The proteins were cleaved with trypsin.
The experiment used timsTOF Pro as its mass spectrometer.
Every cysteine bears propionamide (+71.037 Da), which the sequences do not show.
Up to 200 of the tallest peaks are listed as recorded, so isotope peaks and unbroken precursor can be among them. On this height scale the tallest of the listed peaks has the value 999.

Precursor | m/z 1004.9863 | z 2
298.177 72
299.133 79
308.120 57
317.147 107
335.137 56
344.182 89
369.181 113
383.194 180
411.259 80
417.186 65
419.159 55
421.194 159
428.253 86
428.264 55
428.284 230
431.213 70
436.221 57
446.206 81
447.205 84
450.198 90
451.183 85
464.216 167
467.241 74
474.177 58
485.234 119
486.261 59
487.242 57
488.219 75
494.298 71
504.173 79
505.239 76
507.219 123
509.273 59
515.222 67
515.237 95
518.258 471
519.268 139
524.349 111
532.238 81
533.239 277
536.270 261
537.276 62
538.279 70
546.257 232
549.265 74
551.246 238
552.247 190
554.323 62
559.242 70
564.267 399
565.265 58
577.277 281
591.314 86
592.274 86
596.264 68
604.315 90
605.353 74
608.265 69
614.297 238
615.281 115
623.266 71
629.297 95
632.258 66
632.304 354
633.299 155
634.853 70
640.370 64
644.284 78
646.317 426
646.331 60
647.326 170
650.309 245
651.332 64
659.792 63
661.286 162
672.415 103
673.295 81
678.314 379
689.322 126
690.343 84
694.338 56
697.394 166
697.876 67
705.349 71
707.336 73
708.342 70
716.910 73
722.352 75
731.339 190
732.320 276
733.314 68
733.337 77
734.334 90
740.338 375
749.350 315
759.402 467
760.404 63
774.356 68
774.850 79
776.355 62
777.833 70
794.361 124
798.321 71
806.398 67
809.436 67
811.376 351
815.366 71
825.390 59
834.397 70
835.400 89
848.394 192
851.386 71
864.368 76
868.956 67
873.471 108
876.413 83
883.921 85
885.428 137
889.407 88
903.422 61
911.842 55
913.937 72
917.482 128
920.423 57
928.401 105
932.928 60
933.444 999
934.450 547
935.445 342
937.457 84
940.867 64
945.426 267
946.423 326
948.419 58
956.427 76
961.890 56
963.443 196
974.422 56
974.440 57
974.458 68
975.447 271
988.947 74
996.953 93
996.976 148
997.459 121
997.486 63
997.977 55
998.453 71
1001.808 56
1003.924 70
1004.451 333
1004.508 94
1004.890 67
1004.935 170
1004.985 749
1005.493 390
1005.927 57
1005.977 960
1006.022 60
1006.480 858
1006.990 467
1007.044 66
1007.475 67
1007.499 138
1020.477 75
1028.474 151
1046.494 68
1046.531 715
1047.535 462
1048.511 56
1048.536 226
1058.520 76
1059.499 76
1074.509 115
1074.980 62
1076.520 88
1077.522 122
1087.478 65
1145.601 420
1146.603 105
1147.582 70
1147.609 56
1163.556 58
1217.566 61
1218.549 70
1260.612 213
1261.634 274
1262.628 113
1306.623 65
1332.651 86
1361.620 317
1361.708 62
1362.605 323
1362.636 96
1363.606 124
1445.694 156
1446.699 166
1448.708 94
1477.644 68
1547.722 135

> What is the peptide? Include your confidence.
{"ELTGYNADVICLQEVDR": "confident, 99%"}

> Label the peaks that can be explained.
335.137 = internal GYN, 344.182 = b3, 383.194 = b4-H2O, 518.258 = y4, 536.270 = a5, 537.276 = a5 M+1, 546.257 = b5-H2O, 564.267 = b5, 565.265 = b5 M+1, 629.297 = y5-NH3, 646.317 = y5, 647.326 = y5 M+1, 661.286 = b6-NH3, 678.314 = b6, 731.339 = b7-H2O, 732.320 = b7-NH3, 749.350 = b7, 759.402 = y6, 760.404 = y6 M+1, 864.368 = b8, 883.921 = y15^2, 933.444 = y7, 934.450 = y7 M+1, 935.445 = a9, 945.426 = b9-H2O, 946.423 = b9-NH3, 963.443 = b9, 1004.985 = p^2, 1005.493 = p^2 M+1, 1046.531 = y8, 1047.535 = y8 M+1, 1048.536 = a10, 1058.520 = b10-H2O, 1059.499 = b10-NH3, 1076.520 = b10, 1145.601 = y9, 1146.603 = y9 M+1, 1147.609 = y9 M+2, 1260.612 = y10, 1445.694 = y12, 1446.699 = y12 M+1

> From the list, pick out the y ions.
y4, y5, y6, y7, y8, y9, y10, y12 and y15.

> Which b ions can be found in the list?
b3, b5, b6, b7, b8, b9 and b10.